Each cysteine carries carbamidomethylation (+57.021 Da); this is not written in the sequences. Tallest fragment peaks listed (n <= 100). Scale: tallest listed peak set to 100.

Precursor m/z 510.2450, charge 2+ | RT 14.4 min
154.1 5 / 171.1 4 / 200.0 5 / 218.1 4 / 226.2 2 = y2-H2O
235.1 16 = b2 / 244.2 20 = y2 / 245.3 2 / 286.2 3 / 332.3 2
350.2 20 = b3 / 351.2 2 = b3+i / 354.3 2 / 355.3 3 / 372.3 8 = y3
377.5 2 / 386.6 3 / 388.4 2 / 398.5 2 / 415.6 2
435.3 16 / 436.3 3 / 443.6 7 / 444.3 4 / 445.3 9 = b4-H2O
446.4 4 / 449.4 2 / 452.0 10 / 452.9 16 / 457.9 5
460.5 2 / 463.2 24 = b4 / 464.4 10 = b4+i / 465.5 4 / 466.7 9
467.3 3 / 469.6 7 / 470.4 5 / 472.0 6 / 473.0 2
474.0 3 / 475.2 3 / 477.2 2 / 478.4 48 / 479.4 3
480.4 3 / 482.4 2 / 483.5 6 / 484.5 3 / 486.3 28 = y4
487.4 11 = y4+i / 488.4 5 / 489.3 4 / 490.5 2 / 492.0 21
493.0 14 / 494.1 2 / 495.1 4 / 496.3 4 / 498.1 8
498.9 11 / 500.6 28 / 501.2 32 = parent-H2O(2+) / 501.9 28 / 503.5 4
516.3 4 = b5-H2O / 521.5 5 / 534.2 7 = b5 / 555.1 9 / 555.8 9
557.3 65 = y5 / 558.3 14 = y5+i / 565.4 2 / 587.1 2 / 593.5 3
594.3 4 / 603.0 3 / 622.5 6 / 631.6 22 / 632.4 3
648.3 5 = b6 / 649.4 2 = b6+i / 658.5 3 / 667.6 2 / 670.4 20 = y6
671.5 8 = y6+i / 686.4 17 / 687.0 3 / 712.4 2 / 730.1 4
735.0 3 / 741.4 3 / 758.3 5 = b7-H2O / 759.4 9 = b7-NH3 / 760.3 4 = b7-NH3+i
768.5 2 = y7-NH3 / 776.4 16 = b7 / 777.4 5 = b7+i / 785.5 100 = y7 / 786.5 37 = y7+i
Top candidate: SM[Oxidation]DLANQPK
P(correct): 99%
Also possible: nothing close
Elemental formula: C41H70N12O16S | Calculated monoisotopic mass: 1018.4753 Da | Mass error: +0.1 ppm | Share of listed intensity explained: 51% | Cleavages seen: 6 of 8 | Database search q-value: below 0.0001

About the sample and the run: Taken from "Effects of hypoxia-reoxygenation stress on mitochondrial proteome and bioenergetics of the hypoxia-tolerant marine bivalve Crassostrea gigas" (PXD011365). The sample was sourced from Magallana gigas. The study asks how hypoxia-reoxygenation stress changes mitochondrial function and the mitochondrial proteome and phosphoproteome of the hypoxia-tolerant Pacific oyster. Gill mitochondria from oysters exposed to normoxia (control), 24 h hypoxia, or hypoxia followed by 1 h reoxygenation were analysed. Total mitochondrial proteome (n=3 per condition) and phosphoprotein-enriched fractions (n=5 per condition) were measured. Recorded for this sample: material: gill mitochondria; extract: phosphoprotein-enriched mitochondrial proteins. Proteolysis: trypsin. How were the ions fragmented? By CID. Fragment tolerance: 0.5 m/z.